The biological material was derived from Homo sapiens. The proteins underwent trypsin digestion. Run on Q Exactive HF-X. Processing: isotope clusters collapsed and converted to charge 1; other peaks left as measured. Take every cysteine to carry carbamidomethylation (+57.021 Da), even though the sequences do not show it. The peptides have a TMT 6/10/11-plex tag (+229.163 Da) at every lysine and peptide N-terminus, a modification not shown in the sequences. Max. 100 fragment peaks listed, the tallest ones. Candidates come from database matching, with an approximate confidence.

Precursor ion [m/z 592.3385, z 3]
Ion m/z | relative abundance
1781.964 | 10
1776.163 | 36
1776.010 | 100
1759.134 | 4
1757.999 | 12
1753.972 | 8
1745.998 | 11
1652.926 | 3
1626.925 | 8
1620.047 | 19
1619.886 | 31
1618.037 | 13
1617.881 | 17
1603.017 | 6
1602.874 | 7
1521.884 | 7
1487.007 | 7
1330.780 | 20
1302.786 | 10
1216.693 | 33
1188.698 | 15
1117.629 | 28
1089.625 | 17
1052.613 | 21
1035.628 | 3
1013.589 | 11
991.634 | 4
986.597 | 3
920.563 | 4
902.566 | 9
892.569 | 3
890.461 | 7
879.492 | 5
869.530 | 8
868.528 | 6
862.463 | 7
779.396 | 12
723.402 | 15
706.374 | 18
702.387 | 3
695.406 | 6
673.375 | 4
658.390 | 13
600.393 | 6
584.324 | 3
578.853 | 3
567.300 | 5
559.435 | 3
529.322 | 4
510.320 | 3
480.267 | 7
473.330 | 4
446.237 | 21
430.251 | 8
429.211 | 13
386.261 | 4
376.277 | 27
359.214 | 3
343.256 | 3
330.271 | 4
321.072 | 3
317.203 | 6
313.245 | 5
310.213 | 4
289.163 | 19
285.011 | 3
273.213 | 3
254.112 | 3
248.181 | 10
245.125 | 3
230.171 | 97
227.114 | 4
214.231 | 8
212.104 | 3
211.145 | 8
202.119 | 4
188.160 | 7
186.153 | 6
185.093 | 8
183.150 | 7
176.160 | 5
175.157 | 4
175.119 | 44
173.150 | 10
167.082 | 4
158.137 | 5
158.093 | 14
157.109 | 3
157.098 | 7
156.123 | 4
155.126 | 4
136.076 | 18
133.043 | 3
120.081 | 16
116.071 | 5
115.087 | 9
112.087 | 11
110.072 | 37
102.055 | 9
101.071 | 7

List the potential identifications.
SYSRPSPLVLPSSR
Estimated probability: 0.99

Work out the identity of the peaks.
112.09 Imm-R-NH3 | 136.08 Imm-Y | 157.11 y(1)-H2O | 158.09 y(1)-NH3 | 175.12 y(1) | 230.17 intact tag | 245.13 y(2)-NH3 | 310.21 internal PLV | 317.20 b(1) | 429.21 y(4)-NH3 | 446.24 y(4) | 480.27 b(2) | 567.30 b(3) | 658.39 y(6) | 695.41 a(4) | 706.37 b(4)-NH3 | 723.40 b(4) | 868.53 y(8) | 890.46 b(6)-NH3 | 1052.61 y(10) | 1089.63 a(8) | 1117.63 b(8) | 1188.70 a(9) | 1216.69 b(9)